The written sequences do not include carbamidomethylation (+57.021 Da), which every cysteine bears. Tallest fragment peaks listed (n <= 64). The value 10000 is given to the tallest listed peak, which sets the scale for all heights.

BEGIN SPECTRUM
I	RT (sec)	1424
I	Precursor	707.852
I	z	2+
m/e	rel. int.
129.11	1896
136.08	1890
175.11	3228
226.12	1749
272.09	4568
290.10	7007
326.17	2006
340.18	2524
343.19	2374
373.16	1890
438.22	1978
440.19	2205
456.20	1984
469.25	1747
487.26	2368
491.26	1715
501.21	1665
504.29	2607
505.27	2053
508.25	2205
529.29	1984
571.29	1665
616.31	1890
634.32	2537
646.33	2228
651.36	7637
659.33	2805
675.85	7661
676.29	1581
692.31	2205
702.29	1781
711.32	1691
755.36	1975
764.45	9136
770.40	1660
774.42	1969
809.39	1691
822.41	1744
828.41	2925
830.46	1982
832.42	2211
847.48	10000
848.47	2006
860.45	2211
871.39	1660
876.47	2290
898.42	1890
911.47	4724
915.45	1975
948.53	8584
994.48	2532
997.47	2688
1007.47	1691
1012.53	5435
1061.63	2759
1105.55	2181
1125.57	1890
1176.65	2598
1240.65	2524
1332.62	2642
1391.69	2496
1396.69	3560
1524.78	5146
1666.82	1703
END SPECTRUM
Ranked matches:
- SSDLTM[Oxidation]LFSNKR (prob. 99%)
Chemical formula: C59H99N17O21S | Calculated monoisotopic mass: 1413.6922 Da | Intensity explained: 31% | Bonds covered: 5 of 11 | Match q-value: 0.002 | Protein: Outer membrane chaperone Skp (OmpH) (Fjoh_1689, A5FJA2) | Position in protein: 149-160 | Organism: Flavobacterium johnsoniae
Ions assigned:
764.45  y6
651.36  y5
290.10  b3
1012.53  y8
911.47  y7
272.09  b3-H2O
175.11  y1 or b2
504.29  b5 or y4
634.32  y5-NH3
994.48  y8-H2O
1240.65  y10 or b11
487.26  y4-NH3 or b5-NH3
456.20  y7++
1125.57  y9

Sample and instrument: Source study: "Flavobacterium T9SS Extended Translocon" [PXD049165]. Organism of origin: Flavobacterium johnsoniae UW101. Conditions of this sample: strain: UW101. Cleavage enzyme: trypsin. Instrument for these spectra: TripleTOF 5600. Low-resolution MS/MS; allow 0.5 m/z on fragment masses.